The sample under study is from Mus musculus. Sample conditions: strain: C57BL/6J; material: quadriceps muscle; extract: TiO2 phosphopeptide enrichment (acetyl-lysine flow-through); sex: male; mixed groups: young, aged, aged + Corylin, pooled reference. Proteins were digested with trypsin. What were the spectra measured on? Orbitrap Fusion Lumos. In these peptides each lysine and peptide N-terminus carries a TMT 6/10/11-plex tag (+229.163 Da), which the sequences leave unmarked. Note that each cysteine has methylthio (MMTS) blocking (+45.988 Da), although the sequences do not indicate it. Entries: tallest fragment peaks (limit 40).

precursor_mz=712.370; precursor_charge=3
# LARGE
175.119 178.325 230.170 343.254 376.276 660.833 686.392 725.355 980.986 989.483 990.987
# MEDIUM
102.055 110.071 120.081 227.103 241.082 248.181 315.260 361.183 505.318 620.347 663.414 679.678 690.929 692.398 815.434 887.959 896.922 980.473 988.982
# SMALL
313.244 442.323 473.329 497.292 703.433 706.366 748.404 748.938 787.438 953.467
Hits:
- IVEDEPNKICEADR (firm)
Modifications: only the fixed ones
Molecular formula: C84[13C]8H153N21[15N]2O30S2
Calculated mass: 2134.0804 Da
Bonds covered: 8 of 13
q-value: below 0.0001
Order not fixed by the main ion series: E3-D4, P6-K8, C10-E11, A12-D13
Fragment annotation:
m/z 175.119: y1
m/z 361.183: y3
m/z 660.833: y9²⁺
m/z 725.355: y10²⁺
m/z 896.922: y13²⁺
m/z 343.254: b1
m/z 442.323: b2
m/z 686.392: b4
m/z 815.434: b5
m/z 692.398: b8²⁺
m/z 748.938: b9²⁺
m/z 887.959: b11²⁺
m/z 980.986: b13²⁺
m/z 315.260: a1
m/z 787.438: a5
m/z 706.366: prec-H2O³⁺
m/z 227.103: int(EP)
m/z 620.347: int(KIC)
m/z 102.055: imm E
m/z 230.170: cleaved tag